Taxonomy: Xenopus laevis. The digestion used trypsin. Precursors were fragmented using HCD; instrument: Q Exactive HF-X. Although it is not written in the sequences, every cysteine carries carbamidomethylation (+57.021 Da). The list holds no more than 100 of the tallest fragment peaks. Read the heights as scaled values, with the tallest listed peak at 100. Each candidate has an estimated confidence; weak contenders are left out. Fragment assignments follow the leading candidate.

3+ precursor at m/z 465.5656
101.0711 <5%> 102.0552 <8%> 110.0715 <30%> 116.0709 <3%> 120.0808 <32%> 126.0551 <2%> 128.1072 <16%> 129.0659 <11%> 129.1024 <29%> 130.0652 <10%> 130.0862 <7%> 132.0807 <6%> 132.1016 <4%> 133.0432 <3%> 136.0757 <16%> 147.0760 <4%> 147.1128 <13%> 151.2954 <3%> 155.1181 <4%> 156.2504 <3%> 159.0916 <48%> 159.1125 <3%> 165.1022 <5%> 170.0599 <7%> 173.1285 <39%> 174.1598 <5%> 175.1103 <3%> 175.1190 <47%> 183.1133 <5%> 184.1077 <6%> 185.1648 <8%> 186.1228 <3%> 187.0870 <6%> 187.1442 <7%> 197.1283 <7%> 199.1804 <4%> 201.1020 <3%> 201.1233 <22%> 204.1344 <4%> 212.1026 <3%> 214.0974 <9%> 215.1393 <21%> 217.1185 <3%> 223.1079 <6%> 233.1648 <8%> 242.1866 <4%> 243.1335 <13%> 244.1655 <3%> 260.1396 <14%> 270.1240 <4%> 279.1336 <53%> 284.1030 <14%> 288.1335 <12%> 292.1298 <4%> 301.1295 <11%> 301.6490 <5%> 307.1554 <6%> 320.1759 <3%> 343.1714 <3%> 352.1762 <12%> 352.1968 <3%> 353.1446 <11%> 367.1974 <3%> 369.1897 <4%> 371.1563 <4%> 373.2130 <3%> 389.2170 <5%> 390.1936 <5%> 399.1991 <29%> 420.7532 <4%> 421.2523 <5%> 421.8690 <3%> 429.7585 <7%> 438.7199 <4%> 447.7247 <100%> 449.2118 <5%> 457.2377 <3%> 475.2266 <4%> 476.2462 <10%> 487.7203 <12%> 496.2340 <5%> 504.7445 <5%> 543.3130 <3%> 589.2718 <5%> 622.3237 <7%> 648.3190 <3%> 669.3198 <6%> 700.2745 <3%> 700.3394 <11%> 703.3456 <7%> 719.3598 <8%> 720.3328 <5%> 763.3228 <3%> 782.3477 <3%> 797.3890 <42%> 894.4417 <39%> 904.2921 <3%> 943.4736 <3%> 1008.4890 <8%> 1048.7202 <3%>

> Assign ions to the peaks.
y8²⁺ (447.7247), imm. W (159.0916), y1 (175.1190), y7 (797.3890), a2 (173.1285), y8 (894.4417), imm. H (110.0715), y7²⁺ (399.1991), b2 (201.1233), int. TW-CO (260.1396), int. TW (288.1335), y6 (700.3394), int. WN (301.1295), y4 (476.2462), y9 (1008.4890), int. NP-CO (184.1077), y5²⁺ (307.1554), y10-NH3²⁺ (589.2718), y9²⁺ (504.7445), y7-H2O²⁺ (390.1936), b2-H2O (183.1133), y9-NH3²⁺ (496.2340), y3 (389.2170), y8-H2O²⁺ (438.7199), int. TW-H2O (270.1240), b3-H2O (369.1897), int. NP (212.1026)

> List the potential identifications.
VTWNPPSHSVDR (0.99)

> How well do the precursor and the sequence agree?
Against the calculated m/z of 465.5652, the error is +0.8 ppm.

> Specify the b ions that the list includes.
b2.